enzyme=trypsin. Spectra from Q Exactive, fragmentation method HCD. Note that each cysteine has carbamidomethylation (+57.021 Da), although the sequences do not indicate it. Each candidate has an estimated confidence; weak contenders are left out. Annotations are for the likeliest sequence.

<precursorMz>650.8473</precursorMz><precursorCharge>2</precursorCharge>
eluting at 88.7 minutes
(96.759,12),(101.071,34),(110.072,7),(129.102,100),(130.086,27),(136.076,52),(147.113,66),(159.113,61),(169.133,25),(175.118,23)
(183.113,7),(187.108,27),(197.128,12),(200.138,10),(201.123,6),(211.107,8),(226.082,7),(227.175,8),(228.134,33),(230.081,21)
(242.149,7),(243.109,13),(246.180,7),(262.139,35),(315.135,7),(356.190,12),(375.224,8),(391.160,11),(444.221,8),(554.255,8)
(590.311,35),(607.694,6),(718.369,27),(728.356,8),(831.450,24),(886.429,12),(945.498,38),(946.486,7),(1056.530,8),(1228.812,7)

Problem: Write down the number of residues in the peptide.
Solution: Peptide length = 11 residues.

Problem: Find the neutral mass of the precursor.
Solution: Using (m/z − 1.00728) × 2, the mass is 1299.680 Da.

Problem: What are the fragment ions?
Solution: 147.113 (y1), 262.139 (y2), 375.224 (y3), 590.311 (y5), 718.369 (y6), 831.450 (y7), 945.498 (y8), 228.134 (b2), 356.190 (b3), 129.102 (y1-H2O), 130.086 (y1-NH3), 1056.530 (y9-NH3), 211.107 (b2-NH3), 200.138 (a2), 101.071 (Imm-Q)

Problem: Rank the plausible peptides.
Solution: LNQNLQSQLDK
Chance of being right: 0.99
Other candidates: nothing close

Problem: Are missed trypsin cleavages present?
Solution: None present.

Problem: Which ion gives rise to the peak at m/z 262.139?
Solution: You are looking at y2 at m/z 262.139, which corresponds to the last 2 residues (DK), charge 1+.

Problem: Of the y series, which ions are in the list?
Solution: y1, y2, y3, y5, y6, y7 and y8.

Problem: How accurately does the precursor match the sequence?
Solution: Referenced to the computed m/z of 650.8464, the error is +1.4 ppm.